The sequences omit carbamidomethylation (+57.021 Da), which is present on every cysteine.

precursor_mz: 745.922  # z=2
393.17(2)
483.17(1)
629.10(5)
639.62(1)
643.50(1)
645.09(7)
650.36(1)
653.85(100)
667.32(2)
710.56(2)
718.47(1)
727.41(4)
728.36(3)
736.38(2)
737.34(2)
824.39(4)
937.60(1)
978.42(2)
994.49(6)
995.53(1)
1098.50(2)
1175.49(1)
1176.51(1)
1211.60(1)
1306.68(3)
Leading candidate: ALPSQGLSSSAVLEK(+4) [0.99]
Mods: a SILAC label on K15; Elemental formula: C64H107[2H]4N17O23; Calculated mass: 1489.8290 Da; Matched intensity: 76%; Bond coverage: 5 of 14; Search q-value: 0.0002; Protein: Sphingosine-1-phosphate lyase 1 (SGPL1, O95470); Residues: 115-129; Precursor neutral mass: 1489.829 Da; Order not shown by the fragments: A1-L2, P3-Q5, G6-L7, S8-V12, E14-K15
Interpreted peaks: y3 at 393.17 | y10 at 994.49 | y13 at 1306.68 | y13^2+ at 653.85 | b7 at 667.32 | b12 at 1098.50 | b13 at 1211.60 | b8-H2O at 736.38 | y10 isotope at 995.53

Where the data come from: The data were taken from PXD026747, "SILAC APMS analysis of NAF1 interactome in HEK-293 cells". Sample species: Homo sapiens. Sample details: strain: Flp-In T-REx 293; material: cells; time: 3 h induction. Protein cleavage by trypsin. Source instrument: LTQ Orbitrap Elite. Fragments were measured at unit resolution, so match them within 0.5 m/z.